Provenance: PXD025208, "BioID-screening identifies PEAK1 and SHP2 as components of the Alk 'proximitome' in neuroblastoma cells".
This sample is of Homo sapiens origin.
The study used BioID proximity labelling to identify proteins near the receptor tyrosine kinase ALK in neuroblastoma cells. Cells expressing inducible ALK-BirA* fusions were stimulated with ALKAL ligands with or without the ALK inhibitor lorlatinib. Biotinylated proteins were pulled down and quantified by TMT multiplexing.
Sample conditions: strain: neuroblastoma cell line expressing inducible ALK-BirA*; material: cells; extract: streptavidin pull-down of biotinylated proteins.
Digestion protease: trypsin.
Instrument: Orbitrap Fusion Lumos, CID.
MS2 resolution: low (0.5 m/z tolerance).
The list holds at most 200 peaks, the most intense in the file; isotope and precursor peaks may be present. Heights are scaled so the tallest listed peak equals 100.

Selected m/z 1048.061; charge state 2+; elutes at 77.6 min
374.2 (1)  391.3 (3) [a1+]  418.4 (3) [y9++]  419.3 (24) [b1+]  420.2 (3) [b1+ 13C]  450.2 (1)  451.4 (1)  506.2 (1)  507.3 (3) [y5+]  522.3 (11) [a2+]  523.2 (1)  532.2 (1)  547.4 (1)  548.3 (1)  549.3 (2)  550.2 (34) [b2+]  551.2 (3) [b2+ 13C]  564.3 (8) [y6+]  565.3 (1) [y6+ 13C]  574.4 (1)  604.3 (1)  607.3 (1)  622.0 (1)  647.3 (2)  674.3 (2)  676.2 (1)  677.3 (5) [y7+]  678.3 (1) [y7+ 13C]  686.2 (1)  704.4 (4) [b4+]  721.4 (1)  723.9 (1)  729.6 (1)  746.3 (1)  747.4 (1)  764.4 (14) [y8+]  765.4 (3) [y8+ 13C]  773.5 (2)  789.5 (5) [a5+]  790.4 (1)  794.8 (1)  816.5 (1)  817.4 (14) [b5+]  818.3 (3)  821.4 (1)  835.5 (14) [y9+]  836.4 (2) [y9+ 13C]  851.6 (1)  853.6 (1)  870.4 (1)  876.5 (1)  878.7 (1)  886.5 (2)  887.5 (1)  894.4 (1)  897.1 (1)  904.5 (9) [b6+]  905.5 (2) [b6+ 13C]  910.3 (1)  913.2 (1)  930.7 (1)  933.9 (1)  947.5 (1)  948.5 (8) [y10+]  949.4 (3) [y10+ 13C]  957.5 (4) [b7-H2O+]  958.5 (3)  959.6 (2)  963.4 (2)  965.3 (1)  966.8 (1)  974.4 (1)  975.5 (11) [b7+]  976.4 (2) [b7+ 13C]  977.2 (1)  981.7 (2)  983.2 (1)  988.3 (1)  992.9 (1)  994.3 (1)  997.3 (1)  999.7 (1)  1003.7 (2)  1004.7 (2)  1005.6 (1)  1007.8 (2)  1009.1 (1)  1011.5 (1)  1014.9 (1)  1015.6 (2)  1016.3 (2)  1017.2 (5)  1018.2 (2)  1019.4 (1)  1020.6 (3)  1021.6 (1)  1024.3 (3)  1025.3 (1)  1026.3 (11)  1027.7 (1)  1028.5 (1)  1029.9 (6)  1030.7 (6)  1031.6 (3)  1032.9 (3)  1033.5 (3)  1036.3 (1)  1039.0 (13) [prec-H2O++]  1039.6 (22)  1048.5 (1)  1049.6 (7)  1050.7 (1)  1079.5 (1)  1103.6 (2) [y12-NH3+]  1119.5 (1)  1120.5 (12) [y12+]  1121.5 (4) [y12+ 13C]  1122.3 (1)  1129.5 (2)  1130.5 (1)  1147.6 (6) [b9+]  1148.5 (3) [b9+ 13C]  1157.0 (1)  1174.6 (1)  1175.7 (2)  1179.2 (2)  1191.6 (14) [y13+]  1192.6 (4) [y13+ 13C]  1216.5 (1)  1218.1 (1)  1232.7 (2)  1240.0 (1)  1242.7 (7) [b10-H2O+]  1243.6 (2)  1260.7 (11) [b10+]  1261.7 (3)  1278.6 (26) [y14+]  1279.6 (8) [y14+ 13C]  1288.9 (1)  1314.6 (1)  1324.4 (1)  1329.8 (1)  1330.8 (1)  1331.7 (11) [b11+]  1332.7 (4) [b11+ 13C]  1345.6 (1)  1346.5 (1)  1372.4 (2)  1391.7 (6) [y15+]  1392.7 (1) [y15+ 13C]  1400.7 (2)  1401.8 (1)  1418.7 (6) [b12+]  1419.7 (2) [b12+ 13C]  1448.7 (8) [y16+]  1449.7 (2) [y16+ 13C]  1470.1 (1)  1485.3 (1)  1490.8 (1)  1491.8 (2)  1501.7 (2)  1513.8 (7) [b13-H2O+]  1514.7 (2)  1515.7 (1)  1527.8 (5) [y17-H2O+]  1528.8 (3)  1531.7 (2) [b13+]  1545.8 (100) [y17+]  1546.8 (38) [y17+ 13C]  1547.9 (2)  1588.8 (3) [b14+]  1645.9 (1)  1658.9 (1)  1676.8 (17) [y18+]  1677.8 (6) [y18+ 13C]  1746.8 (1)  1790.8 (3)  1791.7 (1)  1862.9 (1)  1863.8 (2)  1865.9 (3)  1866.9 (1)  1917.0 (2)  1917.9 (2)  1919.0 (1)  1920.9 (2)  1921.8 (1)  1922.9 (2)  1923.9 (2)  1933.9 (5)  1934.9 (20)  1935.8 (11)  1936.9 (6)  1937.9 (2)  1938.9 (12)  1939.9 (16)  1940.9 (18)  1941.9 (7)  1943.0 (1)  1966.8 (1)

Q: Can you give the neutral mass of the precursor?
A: By the relation M = (m/z − 1.00728) × 2, M is 2094.107 Da.

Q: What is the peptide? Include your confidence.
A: (+304.21)-NMPGLSAATLASLGGTSSR
Confidence in the match: secure
Other contenders: none

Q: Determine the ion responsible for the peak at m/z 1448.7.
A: Peak m/z 1448.7 -> y16+: the last 16 residues (GLSAATLASLGGTSSR), charge 1+.